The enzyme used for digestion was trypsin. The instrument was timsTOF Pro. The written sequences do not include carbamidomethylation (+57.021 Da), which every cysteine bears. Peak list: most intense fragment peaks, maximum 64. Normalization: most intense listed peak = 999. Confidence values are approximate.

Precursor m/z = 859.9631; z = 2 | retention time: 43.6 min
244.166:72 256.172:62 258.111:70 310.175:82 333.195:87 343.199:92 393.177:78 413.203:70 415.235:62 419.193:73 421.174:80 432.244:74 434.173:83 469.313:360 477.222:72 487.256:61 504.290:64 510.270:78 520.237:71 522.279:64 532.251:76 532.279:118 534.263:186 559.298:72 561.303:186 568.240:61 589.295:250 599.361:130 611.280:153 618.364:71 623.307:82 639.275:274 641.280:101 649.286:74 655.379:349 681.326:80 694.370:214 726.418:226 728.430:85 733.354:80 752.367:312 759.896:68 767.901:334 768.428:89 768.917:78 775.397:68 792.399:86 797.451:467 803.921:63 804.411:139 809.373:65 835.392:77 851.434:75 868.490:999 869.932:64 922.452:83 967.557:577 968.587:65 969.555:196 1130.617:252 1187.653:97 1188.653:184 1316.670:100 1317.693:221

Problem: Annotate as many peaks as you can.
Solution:
mz,ion
868.49,y9
967.56,y10
797.45,y8
469.31,y4
655.38,y6
767.90,y15^2
752.37,b7
1130.62,y11
589.30,b6
726.42,y7
694.37,y14^2
561.30,a6
532.28,b5
1316.67,y13
1187.65,y12
922.45,b9
421.17,int. AEGY
851.43,b8
419.19,int. AFAE
244.17,y2
258.11,int. AEG

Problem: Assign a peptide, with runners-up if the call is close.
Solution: IAFAEGYVAAAGEPKPK
Confidence: 99%
Next best: n/a

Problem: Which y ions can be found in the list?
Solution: y2, y4, y6, y7, y8, y9, y10, y11, y12, y13, y14 and y15.

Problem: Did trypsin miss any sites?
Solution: No, none.

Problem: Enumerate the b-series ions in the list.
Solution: b5, b6, b7, b8 and b9.